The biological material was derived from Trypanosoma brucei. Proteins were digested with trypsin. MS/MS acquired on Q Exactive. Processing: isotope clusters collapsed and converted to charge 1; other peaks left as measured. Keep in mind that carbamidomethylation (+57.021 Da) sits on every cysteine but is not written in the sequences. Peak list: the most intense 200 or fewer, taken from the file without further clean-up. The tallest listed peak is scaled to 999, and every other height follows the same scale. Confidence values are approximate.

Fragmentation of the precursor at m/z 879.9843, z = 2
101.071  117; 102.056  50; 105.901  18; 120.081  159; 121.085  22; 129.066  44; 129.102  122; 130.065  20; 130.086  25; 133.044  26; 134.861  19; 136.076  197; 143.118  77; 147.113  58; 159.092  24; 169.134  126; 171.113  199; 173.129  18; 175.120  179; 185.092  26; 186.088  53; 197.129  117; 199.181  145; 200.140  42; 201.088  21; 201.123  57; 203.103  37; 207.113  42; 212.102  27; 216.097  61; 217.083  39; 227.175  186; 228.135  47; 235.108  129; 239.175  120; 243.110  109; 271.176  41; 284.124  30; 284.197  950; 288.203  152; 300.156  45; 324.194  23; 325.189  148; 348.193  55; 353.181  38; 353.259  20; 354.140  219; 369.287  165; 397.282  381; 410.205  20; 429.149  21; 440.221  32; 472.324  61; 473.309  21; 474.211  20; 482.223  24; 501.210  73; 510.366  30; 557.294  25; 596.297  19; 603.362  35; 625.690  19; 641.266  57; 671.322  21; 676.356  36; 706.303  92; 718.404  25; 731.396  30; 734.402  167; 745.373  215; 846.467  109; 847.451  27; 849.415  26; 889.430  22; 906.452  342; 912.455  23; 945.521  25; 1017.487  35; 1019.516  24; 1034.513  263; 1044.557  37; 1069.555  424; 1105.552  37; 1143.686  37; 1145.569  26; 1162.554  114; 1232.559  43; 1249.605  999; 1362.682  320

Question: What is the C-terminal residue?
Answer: R = arginine.

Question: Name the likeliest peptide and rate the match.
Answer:
1. GILLISQQGDMMALLR | 0.99

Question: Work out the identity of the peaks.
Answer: y1 (175.120), y2 (288.203), y4 (472.324), y5 (603.362), y6 (734.402), y8 (906.452), y9 (1034.513), y10 (1162.554), y11 (1249.605), y12 (1362.682), b2 (171.113), b3 (284.197), b4 (397.282), b5 (510.366), y2-NH3 (271.176), y8-NH3 (889.430), y9-NH3 (1017.487), y11-NH3 (1232.559), a2 (143.118), a4 (369.287), internal-IS-CO (173.129), internal-QG (186.088), internal-IL-CO (199.181), internal-IS (201.123), internal-SQ (216.097), internal-IL (227.175), Q immonium (101.071)

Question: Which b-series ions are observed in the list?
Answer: b2, b3, b4 and b5.

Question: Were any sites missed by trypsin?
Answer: Zero missed sites.